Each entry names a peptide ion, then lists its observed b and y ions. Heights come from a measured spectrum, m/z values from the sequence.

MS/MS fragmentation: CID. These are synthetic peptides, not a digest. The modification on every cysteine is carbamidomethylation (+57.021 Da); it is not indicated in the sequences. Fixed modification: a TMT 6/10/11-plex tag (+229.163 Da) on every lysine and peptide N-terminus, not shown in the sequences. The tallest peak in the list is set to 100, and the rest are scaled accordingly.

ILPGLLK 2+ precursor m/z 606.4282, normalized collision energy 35
343.254; 42 b1,
376.276; 13 y1,
378.763; 2 y5^2,
435.305; 4 y6^2,
456.338; 70 b2,
489.360; 8 y2,
553.391; 1 b3,
659.465; 7 y4,
723.497; 5 b5,
756.518; 100 y5,
836.581; 6 b6,
869.602; 31 y6

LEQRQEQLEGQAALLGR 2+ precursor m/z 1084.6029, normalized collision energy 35
343.254; 11 b1,
458.309; 5 y4,
472.297; 16 b2,
529.346; 11 y5,
578.328; 11 y11^2,
600.355; 16 b3,
627.854; 11 b8^2,
642.849; 21 y12^2,
692.375; 16 b9^2,
706.878; 21 y13^2,
720.886; 5 b10^2,
728.441; 21 y7,
756.457; 16 b4,
784.915; 21 b11^2,
785.463; 68 y8,
820.434; 21 b12^2,
848.958; 84 y15^2,
855.952; 100 b13^2,
884.515; 26 b5,
912.494; 63 b14^2,
913.479; 5 y16^2,
914.505; 16 y9,
969.036; 16 b15^2,
997.547; 37 b16^2,
1013.558; 74 b6,
1027.589; 21 y10,
1141.616; 21 b7,
1155.648; 16 y11,
1254.700; 11 b8,
1284.691; 11 y12,
1383.743; 32 b9,
1412.749; 11 y13,
1440.764; 5 b10,
1568.823; 5 b11,
1639.860; 5 b12,
1696.909; 11 y15,
1823.981; 11 b14,
1994.087; 21 b16

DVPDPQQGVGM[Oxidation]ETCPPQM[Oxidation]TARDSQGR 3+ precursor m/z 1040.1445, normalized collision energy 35
345.197; 10 b1,
444.266; 13 b2,
447.231; 10 y4,
656.345; 100 b4,
1232.044; 84 y22^2,
1336.601; 6 b22^2,
1338.084; 13 y24^2,
1387.618; 3 y25^2

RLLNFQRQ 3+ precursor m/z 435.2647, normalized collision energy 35
147.076; 8 y1,
193.639; 17 b1^2,
250.181; 8 b2^2,
289.656; 8 y4^2,
303.178; 25 y2,
306.723; 17 b3^2,
363.745; 50 b4^2,
403.219; 25 y6^2,
437.279; 8 b5^2,
501.308; 100 b6^2,
578.305; 75 y4,
579.359; 67 b7^2,
692.347; 25 y5

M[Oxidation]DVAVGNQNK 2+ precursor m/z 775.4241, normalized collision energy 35
376.276; 33 y1,
492.233; 67 b2,
662.338; 67 b4,
732.420; 33 y4,
761.406; 67 b5,
789.442; 100 y5,
888.510; 33 y6,
959.547; 67 y7,
1058.616; 100 y8,
1060.529; 33 b8

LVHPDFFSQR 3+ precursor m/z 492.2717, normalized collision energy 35
175.119; 1 y1,
290.194; 7 b3^2,
343.254; 4 b1,
390.210; 9 y3,
396.234; 27 b5^2,
442.323; 19 b2,
448.717; 100 y7^2,
469.768; 4 b6^2,
537.278; 13 y4,
543.303; 2 b7^2,
579.382; 65 b3,
586.819; 1 b8^2,
684.346; 28 y5,
799.373; 11 y6,
896.426; 7 y7

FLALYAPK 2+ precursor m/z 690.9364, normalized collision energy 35
376.276; 25 y1,
377.239; 26 b1,
410.760; 2 y5^2,
446.279; 2 y6^2,
473.328; 100 y2,
490.323; 30 b2,
502.821; 3 y7^2,
544.366; 42 y3,
561.360; 56 b3,
674.444; 79 b4,
707.429; 31 y4,
820.513; 26 y5,
837.507; 42 b5,
891.550; 26 y6,
908.544; 56 b6,
1004.634; 23 y7,
1005.597; 11 b7

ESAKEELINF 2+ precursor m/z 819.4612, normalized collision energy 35
359.213; 3 b1,
446.245; 2 b2,
502.295; 7 b5^2,
506.297; 1 y4,
517.282; 1 b3,
566.816; 29 b6^2,
623.358; 46 b7^2,
679.900; 79 b8^2,
736.922; 100 b9^2,
874.540; 2 b4,
1003.582; 3 b5,
1121.640; 2 y7,
1132.625; 3 b6,
1192.677; 1 y8,
1245.709; 4 b7,
1279.710; 4 y9,
1358.793; 3 b8

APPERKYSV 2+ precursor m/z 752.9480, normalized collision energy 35
301.207; 30 b1,
441.274; 4 y5^2,
505.795; 2 y6^2,
554.322; 5 y7^2,
569.361; 9 b6^2,
602.848; 100 y8^2,
624.355; 18 b4,
650.893; 18 b7^2,
694.409; 33 b8^2,
725.440; 14 y4,
881.541; 21 y5,
1107.636; 4 y7,
1204.689; 68 y8

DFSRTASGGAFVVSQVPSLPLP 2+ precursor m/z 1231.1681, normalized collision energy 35
579.298; 1 b3,
623.376; 12 y6,
663.836; 4 b11^2,
713.370; 8 b12^2,
722.445; 3 y7,
735.399; 2 b4,
762.904; 10 b13^2,
806.420; 6 b14^2,
836.446; 1 b5,
870.449; 49 b15^2,
907.484; 5 b6,
919.984; 100 b16^2,
937.535; 1 y9,
968.510; 7 b17^2,
994.516; 5 b7,
1012.026; 33 b18^2,
1036.604; 2 y10,
1051.537; 3 b8,
1068.568; 62 b19^2,
1108.558; 3 b9,
1117.094; 19 b20^2,
1173.636; 91 b21^2,
1179.596; 6 b10,
1326.664; 8 b11,
1425.732; 15 b12,
1524.801; 23 b13,
1611.833; 4 b14,
1739.891; 10 b15,
1838.960; 56 b16

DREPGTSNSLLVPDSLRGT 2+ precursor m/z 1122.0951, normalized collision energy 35
345.197; 3 b1,
501.298; 5 b2,
533.304; 43 y5,
630.341; 7 b3,
643.831; 3 b10^2,
700.373; 4 b11^2,
727.394; 2 b4,
745.384; 14 y7,
749.907; 4 b12^2,
844.452; 5 y8,
855.947; 7 b14^2,
885.463; 1 b6,
899.463; 4 b15^2,
950.000; 100 y18^2,
956.005; 1 b16^2,
957.536; 4 y9,
1034.055; 7 b17^2,
1062.566; 8 b18^2,
1070.620; 5 y10,
1086.538; 4 b8,
1157.652; 2 y11,
1271.695; 2 y12,
1286.654; 2 b10,
1358.727; 3 y13,
1399.738; 6 b11,
1459.775; 2 y14,
1498.806; 15 b12,
1516.797; 1 y15,
1595.859; 3 b13,
1613.849; 21 y16,
1710.886; 46 b14,
1742.892; 3 y17